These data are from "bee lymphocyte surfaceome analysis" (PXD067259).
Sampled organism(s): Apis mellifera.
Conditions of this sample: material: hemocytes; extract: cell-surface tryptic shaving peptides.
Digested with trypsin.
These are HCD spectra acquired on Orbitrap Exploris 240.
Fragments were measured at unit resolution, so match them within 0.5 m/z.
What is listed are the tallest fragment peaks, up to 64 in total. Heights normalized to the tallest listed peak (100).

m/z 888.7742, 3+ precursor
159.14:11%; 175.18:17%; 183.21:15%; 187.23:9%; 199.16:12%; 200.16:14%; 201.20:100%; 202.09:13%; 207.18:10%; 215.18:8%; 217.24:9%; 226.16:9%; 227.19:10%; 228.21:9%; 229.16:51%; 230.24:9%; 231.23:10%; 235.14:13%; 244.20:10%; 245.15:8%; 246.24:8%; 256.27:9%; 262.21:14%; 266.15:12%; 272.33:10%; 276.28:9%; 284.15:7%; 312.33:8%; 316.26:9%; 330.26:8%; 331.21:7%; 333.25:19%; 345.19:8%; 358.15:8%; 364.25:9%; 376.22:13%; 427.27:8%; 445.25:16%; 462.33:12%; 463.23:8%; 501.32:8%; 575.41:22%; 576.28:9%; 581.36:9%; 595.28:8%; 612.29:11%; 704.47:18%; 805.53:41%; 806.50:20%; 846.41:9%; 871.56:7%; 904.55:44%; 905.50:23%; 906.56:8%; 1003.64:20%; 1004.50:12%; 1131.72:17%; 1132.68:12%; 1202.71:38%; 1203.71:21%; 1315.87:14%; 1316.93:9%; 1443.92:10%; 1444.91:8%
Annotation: 175.18 -> y(1) +R; 333.25 -> y(3) +SA; 462.33 -> y(4) +E; 575.41 -> y(5) +L; 704.47 -> y(6) +E; 805.53 -> y(7) +T; 904.55 -> y(8) +V; 1003.64 -> y(9) +V; 1131.72 -> y(10) +Q; 1202.71 -> y(11) +A; 1315.87 -> y(12) +I; 1443.92 -> y(13) +Q; 229.16 -> b(2) +DI; 376.22 -> b(3) +F; 316.26 -> y(3)-NH3; 201.20 -> a(2); 445.25 -> b(4)-H2O or y(4)-NH3; 576.28 -> y(5) iso1; 806.50 -> y(7) iso1; 905.50 -> y(8) iso1; 1004.50 -> y(9) iso1; 1132.68 -> y(10) iso1; 1203.71 -> y(11) iso1; 1316.93 -> y(12) iso1; 1444.91 -> y(13) iso1
First choice: DIFSFQSMQHQIAQVVTELESAR
Assignment confidence: high, 99%
PTMs: none
Formula: C116H182N32O38S
Monoisotopic mass: 2663.3014 Da
Precursor mass error: -0.2 ppm
Backbone bonds with an ion: 14 of 22
Neutral mass: 2663.301 Da
Order not fixed by the main ion series: D1-I2, S4-H10, S21-A22